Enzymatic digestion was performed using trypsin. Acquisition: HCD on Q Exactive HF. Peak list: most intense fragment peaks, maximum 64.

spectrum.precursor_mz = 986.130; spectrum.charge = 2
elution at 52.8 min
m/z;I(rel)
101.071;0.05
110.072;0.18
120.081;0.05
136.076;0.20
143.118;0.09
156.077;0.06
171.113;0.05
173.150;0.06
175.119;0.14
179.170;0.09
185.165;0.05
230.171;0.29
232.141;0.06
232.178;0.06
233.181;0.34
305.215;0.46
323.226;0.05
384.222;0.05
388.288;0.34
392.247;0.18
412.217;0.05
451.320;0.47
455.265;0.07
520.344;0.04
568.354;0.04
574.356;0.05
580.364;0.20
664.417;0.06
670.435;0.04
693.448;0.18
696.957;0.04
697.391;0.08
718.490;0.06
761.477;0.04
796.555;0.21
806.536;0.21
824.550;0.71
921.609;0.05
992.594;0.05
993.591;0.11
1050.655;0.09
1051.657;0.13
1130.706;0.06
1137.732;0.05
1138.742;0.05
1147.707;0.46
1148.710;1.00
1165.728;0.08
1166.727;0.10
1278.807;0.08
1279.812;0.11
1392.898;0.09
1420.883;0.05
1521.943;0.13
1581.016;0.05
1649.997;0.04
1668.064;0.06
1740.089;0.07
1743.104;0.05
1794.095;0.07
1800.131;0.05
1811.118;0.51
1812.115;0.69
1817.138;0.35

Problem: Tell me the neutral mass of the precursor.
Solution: Neutral mass: 1970.245 Da; formula: (m/z − 1.00728) × 2.

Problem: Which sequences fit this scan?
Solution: [TMTpro]-SK[TMTpro]PPFLLEK[TMTpro]
ID confidence: 0.99

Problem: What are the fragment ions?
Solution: [(120.081, "F immonium"), (305.215, "tag ion"), (392.247, "b1"), (451.320, "y1"), (455.265, "internal-PPFL"), (568.354, "internal-PPFLL"), (574.356, "y7²⁺"), (580.364, "y2"), (693.448, "y3"), (697.391, "internal-PPFLLE"), (796.555, "a2"), (806.536, "y4"), (824.550, "b2"), (921.609, "b3"), (1050.655, "y6"), (1137.732, "a5"), (1138.742, "a5 isotope"), (1147.707, "y7"), (1165.728, "b5"), (1166.727, "b5 isotope"), (1278.807, "b6"), (1279.812, "b6 isotope")]